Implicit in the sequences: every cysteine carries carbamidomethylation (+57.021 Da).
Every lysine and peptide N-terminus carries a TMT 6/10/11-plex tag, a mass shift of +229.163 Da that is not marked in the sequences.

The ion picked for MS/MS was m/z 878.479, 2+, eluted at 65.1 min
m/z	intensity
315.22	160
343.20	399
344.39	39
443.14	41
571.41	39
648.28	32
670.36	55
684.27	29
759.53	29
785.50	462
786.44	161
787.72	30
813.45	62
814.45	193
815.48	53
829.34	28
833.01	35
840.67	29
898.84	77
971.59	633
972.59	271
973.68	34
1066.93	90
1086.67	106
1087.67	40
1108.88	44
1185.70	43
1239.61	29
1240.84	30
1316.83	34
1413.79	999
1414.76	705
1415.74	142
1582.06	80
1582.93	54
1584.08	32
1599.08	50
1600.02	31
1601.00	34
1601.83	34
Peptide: IPMVDLPLGATEDR
Assignment confidence: confident, 99%
Molecular formula: C74[13C]4H131N18[15N]O24S
Backbone bonds with an ion: 7 of 13
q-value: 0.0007
Protein match: Magnesium chelatase (PCAL00307_LOCUS2124, A0A7S3ZL29)
Species: Pelagomonas calceolata
Measured neutral mass: 1754.943 Da
Assigned peaks: 648.28 = y6 | 971.59 = y9 +LPL | 1086.67 = y10 +D | 1185.70 = y11 +V | 1316.83 = y12 +M | 1413.79 = y13 +P | 343.20 = b1 +I | 571.41 = b3 +PM | 670.36 = b4 +V | 785.50 = b5 +D | 1108.88 = b8 +LPL | 1582.06 = b13 | 315.22 = a1 | 786.44 = b5 M+1 | 972.59 = y9 M+1 | 1087.67 = y10 M+1 | 1414.76 = y13 M+1 | 1582.93 = b13 M+1

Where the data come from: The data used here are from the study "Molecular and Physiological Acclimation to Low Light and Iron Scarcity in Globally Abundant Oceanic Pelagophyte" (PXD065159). Organism of origin: Pelagomonas calceolata. Sample details: strain: CCMP1756; material: cells; medium: Aquil synthetic seawater; mixed conditions: iron replete, deplete and resupply at high and low light, day and night, plus pooled reference; fraction: 3. Proteins were digested with trypsin. Measured on LTQ Orbitrap Velos (CID). Fragments were measured at unit resolution, so match them within 0.5 m/z.